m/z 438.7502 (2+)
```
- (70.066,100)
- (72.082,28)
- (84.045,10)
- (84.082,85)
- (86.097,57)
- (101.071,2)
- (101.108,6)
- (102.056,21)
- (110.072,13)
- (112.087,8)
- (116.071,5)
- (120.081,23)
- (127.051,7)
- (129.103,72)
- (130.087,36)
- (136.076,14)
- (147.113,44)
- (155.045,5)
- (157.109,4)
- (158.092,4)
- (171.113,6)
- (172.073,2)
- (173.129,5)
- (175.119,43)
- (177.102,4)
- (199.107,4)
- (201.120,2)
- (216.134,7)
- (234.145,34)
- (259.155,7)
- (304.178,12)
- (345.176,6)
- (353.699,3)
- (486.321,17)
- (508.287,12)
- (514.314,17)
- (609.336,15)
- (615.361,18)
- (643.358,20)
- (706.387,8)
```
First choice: RFPIESK
Certainty: 0.98
Molecular formula: C40H65N11O11; Theoretical neutral mass: 875.4865 Da; Share of listed intensity explained: 76%; Cleavages seen: 4 of 6; Protein match: Tobamovirus multiplication protein 1 (TOM1, Q9FEG2); Residues: 203-209; Precursor neutral mass: 875.486 Da
Fragment matches:
ion	m/z
Imm-P	70.066
Imm-E-H2O	84.045
Imm-K-NH3	84.082
Imm-L/I	86.097
Imm-K	101.108
Imm-E	102.056
Imm-R-NH3	112.087
Imm-F	120.081
y(1)-H2O	129.103
y(1)-NH3	130.087
y(1)	147.113
y(2)-H2O	216.134
y(2)	234.145
b(2)	304.178
y(3)-H2O	345.176
a(4)	486.321
b(4)	514.314
a(5)	615.361
b(5)	643.358

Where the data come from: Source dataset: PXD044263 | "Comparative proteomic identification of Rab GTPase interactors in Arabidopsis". This sample is of Arabidopsis thaliana origin. Conditions of this sample: strain: Col-0; material: roots; treatment: naphthyl acetic acid; dose: 5 µM; time: 3 days after treatment (17 days growth); medium: 0.3x Murashige and Skoog, 1% sucrose, liquid; extract: anti-GFP co-immunoprecipitation of crosslinked microsomes. Digested with trypsin. Spectra from Q Exactive.